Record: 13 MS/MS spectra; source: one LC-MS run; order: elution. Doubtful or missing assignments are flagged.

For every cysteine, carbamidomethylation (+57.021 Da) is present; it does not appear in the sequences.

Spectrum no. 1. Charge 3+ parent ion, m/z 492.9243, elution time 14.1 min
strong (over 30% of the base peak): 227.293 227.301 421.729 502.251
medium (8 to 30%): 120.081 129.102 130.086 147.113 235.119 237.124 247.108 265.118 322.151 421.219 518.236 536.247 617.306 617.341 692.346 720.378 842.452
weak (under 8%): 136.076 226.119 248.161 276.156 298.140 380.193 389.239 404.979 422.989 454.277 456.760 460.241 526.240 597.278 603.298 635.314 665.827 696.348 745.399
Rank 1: HPEATVPQYHAVK
How sure: 99%
Close rivals: none
Elemental formula: C67H101N19O19
Mass error: -0.7 ppm
Interpreted peaks:
147.113,y1
454.277,y4
617.341,y5
745.399,y6
842.452,y7
421.729,y7++
235.119,b2
536.247,b5
635.314,b6
665.827,b12++
129.102,y1-H2O
130.086,y1-NH3
518.236,b5-H2O
617.306,b6-H2O
298.140,int(PEA)
526.240,int(PQYH)
597.278,int(PQYHA)
696.348,int(PQYHAV)
136.076,imm Y

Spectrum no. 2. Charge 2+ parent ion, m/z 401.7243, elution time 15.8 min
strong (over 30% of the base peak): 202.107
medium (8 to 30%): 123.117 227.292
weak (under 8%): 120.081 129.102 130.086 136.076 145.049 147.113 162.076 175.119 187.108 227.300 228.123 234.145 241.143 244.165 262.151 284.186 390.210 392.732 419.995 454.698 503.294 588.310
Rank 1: EGILQSR
How sure: 70%
Close rivals: none
Interpreted peaks:
175.119,y1
262.151,y2
390.210,y3
503.294,y4

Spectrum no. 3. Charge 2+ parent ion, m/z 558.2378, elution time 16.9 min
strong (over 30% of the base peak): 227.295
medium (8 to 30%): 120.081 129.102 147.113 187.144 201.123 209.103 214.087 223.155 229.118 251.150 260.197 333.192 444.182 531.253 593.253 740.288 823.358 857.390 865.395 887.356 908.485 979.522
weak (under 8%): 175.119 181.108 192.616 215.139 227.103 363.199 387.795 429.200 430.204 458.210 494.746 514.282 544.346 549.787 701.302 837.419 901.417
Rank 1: VEFM[Oxidation]DDTSR
How sure: 99%
Close rivals: none
Elemental formula: C45H70N12O19S
Mass error: +0.9 ppm
Interpreted peaks:
175.119,y1
363.199,y3
593.253,y5
740.288,y6
887.356,y7
444.182,y7++
229.118,b2
823.358,y7-CH4SO
201.123,a2
120.081,imm F

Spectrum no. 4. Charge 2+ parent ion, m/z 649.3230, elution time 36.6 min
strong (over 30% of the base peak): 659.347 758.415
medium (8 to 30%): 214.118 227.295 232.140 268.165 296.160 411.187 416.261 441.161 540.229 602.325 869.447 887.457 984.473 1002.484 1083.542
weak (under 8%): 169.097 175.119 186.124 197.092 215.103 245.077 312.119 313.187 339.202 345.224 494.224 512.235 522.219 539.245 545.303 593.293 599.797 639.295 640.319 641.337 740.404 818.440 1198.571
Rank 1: [Gln->pyro-Glu]-QGLEEAAAELQR
How sure: 55%
Close rivals: none
Interpreted peaks:
175.119,y1
416.261,y3
545.303,y4
758.415,y7
887.457,y8
411.187,b4
540.229,b5
740.404,y7-H2O
869.447,y8-H2O
522.219,b5-H2O
512.235,a5
640.319,p-H2O++
214.118,int(AAA)

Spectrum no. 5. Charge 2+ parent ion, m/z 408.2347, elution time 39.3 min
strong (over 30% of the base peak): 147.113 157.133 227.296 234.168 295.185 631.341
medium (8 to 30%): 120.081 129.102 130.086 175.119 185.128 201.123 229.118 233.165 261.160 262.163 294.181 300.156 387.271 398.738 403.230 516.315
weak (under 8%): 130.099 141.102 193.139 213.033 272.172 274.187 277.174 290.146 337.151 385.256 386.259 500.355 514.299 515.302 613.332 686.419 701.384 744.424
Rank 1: ALDLLDR
How sure: 98%
Close rivals: none
Elemental formula: C35H62N10O12
Mass error: -0.0 ppm
Interpreted peaks:
175.119,y1
290.146,y2
403.230,y3
516.315,y4
631.341,y5
744.424,y6
185.128,b2
300.156,b3
613.332,y5-H2O
157.133,a2

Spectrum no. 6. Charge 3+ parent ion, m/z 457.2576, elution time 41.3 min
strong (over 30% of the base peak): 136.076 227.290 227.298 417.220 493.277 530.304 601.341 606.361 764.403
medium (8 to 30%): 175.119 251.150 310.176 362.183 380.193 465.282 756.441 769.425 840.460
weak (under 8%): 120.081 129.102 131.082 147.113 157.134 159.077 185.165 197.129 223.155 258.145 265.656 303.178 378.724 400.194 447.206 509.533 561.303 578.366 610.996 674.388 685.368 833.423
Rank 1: HLEIIYAINQR
How sure: 99%
Close rivals: none
Elemental formula: C62H100N18O17
Mass error: -0.3 ppm
Interpreted peaks:
175.119,y1
303.178,y2
417.220,y3
530.304,y4
265.656,y4++
601.341,y5
764.403,y6
251.150,b2
380.193,b3
493.277,b4
606.361,b5
769.425,b6
840.460,b7
400.194,y3-NH3
362.183,b3-H2O
223.155,a2
465.282,a4
578.366,a5
136.076,imm Y

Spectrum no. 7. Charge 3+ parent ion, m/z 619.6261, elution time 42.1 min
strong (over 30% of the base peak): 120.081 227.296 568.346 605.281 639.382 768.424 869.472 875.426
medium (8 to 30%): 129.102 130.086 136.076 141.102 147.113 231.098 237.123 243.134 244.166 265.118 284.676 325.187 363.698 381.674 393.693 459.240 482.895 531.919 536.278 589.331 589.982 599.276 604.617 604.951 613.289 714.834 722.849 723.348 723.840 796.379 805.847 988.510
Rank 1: unidentified

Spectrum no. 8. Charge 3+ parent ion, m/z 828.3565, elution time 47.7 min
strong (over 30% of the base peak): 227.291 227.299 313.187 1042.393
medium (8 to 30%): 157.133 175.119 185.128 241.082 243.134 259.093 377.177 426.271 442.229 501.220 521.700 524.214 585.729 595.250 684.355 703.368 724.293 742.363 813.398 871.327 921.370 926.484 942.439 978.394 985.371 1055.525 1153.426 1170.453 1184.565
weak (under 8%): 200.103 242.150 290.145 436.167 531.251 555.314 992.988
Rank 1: IAQLEEELEEEQGNM[Oxidation]EAM[Oxidation]SDR
How sure: 99%
Close rivals: none
Elemental formula: C98H159N27O44S2
Mass error: +0.0 ppm
Interpreted peaks:
175.119,y1
290.145,y2
377.177,y3
524.214,y4
595.250,y5
724.293,y6
871.327,y7
436.167,y7++
985.371,y8
1042.393,y9
521.700,y9++
1170.453,y10
585.729,y10++
185.128,b2
313.187,b3
426.271,b4
555.314,b5
684.355,b6
813.398,b7
926.484,b8
1055.525,b9
1184.565,b10
531.251,y5-CH4SO
921.370,y8-CH4SO
978.394,y9-CH4SO
1153.426,y10-NH3
157.133,a2
200.103,int(AQ)
241.082,int(EE-H2O)
242.150,int(QL)
243.134,int(LE)
259.093,int(EE)
442.229,int(AQLE)
501.220,int(LEEE)

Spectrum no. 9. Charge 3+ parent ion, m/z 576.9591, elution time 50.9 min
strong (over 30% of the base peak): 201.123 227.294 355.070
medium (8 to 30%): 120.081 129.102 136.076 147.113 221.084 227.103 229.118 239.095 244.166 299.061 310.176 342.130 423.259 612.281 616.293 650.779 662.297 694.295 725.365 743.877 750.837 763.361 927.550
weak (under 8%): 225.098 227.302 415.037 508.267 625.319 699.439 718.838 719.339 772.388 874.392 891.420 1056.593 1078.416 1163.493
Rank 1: AAM[Oxidation]PPQIIQFPEDQK
How sure: 90%
Close rivals: none
Elemental formula: C77H121N19O24S
Mass error: +0.1 ppm
Interpreted peaks:
147.113,y1
616.293,y5
763.361,y6
891.420,y7
612.281,b6
725.365,b7
129.102,y1-H2O
874.392,y7-NH3
120.081,imm F
Probable second peptide in the scan: DLISHDEM[Oxidation]FSDIYK, 3+, precursor 576.93. Ions: b2 229.118, y2 310.176, y3 423.259, y5 625.319, y6 772.388, y9 1163.493

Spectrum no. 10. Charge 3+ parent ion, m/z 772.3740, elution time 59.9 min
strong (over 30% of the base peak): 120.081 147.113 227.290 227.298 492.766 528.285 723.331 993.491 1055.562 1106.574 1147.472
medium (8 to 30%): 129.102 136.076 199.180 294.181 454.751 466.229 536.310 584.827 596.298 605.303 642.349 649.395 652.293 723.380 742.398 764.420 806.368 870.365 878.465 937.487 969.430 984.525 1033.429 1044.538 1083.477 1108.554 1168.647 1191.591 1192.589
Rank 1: FPNRLNLEAINYM[Oxidation]AADGDFK
How sure: 99%
Close rivals: none
Elemental formula: C103H155N27O32S
Mass error: -2.2 ppm
Interpreted peaks:
147.113,y1
294.181,y2
466.229,y4
652.293,y6
723.331,y7
870.365,y8
1033.429,y9
1147.472,y10
742.398,b6
984.525,b8
492.766,b8++
1055.562,b9
528.285,b9++
1168.647,b10
584.827,b10++
723.380,b12++
129.102,y1-H2O
806.368,y8-CH4SO
969.430,y9-CH4SO
1083.477,y10-CH4SO
120.081,imm F
136.076,imm Y

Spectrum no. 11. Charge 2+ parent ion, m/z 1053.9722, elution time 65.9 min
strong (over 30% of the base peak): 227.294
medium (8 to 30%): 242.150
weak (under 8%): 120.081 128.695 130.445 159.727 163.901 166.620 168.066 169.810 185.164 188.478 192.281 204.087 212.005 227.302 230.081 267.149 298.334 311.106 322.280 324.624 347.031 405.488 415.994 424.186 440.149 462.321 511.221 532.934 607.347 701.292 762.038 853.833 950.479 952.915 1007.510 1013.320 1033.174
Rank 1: YM[Oxidation]EFDLNGNGDIDIM[Oxidation]SLK
How sure: 90%
Close rivals: none
Elemental formula: C90H139N21O33S2
Mass error: +0.6 ppm
Interpreted peaks:
607.347,y5
950.479,y8
1007.510,y9
311.106,b2
440.149,b3
120.081,imm F

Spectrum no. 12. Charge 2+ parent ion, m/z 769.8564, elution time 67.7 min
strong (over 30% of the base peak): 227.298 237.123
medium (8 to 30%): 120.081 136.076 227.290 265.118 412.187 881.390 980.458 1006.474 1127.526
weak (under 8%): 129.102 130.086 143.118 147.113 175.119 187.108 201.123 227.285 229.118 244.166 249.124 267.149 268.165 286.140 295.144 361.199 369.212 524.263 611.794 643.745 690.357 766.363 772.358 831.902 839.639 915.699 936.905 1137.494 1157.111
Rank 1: TYFFVDNQYWR
How sure: 99%
Close rivals: none
Elemental formula: C75H95N17O19
Mass error: -0.5 ppm
Interpreted peaks:
175.119,y1
361.199,y2
524.263,y3
766.363,y5
881.390,y6
980.458,y7
1127.526,y8
265.118,b2
412.187,b3
237.123,a2
267.149,int(FF-CO)
295.144,int(FF)
120.081,imm F
136.076,imm Y

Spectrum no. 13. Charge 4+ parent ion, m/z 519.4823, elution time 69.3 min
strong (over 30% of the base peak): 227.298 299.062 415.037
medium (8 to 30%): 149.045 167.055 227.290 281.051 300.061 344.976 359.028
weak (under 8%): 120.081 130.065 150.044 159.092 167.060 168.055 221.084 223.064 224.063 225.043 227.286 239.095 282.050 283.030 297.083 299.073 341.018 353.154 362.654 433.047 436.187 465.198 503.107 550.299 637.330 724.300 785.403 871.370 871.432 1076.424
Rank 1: RHEDGEFWM[Oxidation]SFSDFLR
How sure: 90%
Close rivals: none
Elemental formula: C93H127N25O28S
Mass error: -0.1 ppm
Interpreted peaks:
550.299,y4
637.330,y5
871.432,y7
724.300,b6
362.654,b6++
871.370,b7
436.187,b7++
353.154,b8+++
120.081,imm F
159.092,imm W

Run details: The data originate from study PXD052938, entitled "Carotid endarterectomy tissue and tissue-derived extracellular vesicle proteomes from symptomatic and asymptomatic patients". Source organism: Homo sapiens. Proteins were digested with trypsin. The fragmentation method was HCD, and the measurements were made on Orbitrap Exploris 480.